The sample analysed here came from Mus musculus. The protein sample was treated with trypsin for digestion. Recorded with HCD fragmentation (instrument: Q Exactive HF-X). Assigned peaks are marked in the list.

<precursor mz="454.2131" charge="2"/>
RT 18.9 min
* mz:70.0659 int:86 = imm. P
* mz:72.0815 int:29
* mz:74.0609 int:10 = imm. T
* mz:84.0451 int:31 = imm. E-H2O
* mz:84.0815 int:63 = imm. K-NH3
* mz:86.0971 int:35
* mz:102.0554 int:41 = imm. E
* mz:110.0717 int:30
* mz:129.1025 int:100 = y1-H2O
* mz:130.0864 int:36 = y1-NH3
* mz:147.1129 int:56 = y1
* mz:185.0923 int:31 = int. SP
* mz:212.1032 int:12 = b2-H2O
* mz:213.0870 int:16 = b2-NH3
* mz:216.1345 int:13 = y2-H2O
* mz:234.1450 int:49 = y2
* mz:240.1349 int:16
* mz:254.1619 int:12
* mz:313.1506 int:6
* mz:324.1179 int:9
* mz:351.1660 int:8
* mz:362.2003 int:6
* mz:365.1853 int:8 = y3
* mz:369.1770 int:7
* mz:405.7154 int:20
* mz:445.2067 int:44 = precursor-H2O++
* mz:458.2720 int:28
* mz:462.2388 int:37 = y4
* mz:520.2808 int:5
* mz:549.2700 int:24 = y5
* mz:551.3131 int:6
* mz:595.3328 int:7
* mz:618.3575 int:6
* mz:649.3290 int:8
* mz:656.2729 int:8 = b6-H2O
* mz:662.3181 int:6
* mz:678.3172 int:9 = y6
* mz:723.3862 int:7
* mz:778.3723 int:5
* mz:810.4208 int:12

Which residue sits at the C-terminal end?
The residue is lysine (K).

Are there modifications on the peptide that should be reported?
No reportable modification.

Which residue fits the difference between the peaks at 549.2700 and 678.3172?
Difference 129.0472, in line with glutamate (E) (residue mass 129.0426).

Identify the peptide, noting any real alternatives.
  QTESPMSK, 99%

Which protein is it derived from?
MAP7 domain-containing protein 2 (Map7d2, A2AG50), residues 229 to 236.